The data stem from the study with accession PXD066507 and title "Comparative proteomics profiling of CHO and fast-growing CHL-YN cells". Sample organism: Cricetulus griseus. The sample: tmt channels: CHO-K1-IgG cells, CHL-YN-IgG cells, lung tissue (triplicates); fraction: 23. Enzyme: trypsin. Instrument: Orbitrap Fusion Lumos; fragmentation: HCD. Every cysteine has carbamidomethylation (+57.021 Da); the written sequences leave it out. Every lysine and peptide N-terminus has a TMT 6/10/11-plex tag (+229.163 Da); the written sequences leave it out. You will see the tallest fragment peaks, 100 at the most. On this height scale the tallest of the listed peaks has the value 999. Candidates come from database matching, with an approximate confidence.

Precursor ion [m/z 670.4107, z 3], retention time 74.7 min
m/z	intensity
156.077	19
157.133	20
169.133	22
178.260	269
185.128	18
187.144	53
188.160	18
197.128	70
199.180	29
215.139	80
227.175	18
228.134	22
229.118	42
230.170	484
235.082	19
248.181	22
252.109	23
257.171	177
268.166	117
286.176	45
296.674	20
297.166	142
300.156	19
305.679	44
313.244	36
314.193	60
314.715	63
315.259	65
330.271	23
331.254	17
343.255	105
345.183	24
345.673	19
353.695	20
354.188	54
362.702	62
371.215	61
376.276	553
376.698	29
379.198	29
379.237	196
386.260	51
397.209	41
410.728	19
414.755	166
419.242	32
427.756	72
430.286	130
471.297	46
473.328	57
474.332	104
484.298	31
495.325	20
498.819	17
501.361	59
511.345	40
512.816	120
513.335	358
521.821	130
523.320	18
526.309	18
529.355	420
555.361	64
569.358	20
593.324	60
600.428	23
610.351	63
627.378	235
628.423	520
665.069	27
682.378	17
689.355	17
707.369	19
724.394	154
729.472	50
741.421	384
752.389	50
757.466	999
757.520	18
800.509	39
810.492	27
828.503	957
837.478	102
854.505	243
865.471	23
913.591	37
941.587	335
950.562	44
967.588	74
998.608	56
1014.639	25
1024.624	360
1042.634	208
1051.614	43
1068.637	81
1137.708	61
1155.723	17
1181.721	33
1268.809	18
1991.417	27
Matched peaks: int AL-28 at 157.133, int AL at 185.128, int LT-28 at 187.144, int LT-18 at 197.128, int LL-28 at 199.180, int LT at 215.139, int LL at 227.175, int LN at 228.134, int VE at 229.118, intact tag at 230.170, int NH at 252.109, y2^2+ at 257.171, int SVV-18 at 268.166, int SVV at 286.176, int VEA at 300.156, y3-17^2+ at 305.679, y3^2+ at 314.193, a1 at 315.259, b1 at 343.255, y4-17^2+ at 362.702, y4^2+ at 371.215, y1 at 376.276, y5-17^2+ at 419.242, y5^2+ at 427.756, b2 at 430.286, y6^2+ at 484.298, y2-18 at 495.325, a3 at 501.361, b3-18 at 511.345, y2 at 513.335, y7-17^2+ at 526.309, b3 at 529.355, a4 at 600.428, y3-17 at 610.351, y3 at 627.378, b4 at 628.423, y4-17 at 724.394, a5 at 729.472, y4 at 741.421, b5 at 757.466, a6 at 800.509, b6-18 at 810.492, b6 at 828.503, y5-17 at 837.478, y5 at 854.505, a7 at 913.591, b7 at 941.587, y6-17 at 950.562, y6 at 967.588, a8 at 1014.639, b8-18 at 1024.624, b8 at 1042.634, y7-17 at 1051.614, y7 at 1068.637, b9-18 at 1137.708, b9 at 1155.723, y8 at 1181.721, b10 at 1268.809
First choice: ISVVEALTLLNNHK (0.99)
Theoretical neutral mass: 2008.2087 Da | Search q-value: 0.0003 | Neutral mass: 2008.210 Da | Order not shown by the fragments: none